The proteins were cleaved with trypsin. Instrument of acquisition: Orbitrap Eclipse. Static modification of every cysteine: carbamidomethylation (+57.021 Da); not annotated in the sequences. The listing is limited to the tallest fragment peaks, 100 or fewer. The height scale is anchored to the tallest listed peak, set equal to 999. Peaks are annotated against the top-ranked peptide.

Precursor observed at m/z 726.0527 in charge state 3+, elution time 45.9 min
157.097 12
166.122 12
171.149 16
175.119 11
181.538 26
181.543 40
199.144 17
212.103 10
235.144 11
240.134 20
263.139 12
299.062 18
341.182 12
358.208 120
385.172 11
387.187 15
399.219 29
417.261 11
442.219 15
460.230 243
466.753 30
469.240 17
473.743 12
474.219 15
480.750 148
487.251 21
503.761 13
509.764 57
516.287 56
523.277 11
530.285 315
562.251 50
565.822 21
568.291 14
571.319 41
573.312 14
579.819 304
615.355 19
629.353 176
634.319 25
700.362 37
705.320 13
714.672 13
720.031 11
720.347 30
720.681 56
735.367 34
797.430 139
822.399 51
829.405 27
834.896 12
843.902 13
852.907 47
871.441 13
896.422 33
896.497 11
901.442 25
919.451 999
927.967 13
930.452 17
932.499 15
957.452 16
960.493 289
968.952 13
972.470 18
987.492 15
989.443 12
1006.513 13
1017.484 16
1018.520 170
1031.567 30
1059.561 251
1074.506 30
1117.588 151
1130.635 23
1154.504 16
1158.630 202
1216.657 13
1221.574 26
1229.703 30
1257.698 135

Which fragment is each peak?
y_3	358.208
y_4	487.251
y_5	634.319
y_6	735.367
y_7	822.399
y_8	919.451
y_8^2+	460.230
y_9	1018.520
y_9^2+	509.764
y_10	1117.588
y_11	1216.657
b_3	417.261
b_7	797.430
b_7^2+	399.219
b_8	960.493
b_8^2+	480.750
b_9	1059.561
b_9^2+	530.285
b_10	1158.630
b_10^2+	579.819
b_11	1257.698
b_11^2+	629.353
y_3-17	341.182
y_4-18	469.240
y_8-18	901.442
y_16-18^2+	871.441
b_18-18^2+	1006.513
a_8	932.499
a_9	1031.567
a_10	1130.635
a_11	1229.703
int. VV-28	171.149
int. VV	199.144
int. PN	212.103
int. YV-28	235.144
int. YV	263.139
int. PSTFE	562.251

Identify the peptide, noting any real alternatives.
1. FRLPPGEYVVVPSTFEPNK: almost certain

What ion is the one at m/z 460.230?
The peak at m/z 460.230 is the ion y_8^2+, which here means the last 8 residues (PSTFEPNK), charge 2+.

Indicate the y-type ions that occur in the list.
y3, y4, y5, y6, y7, y8, y9, y10 and y11.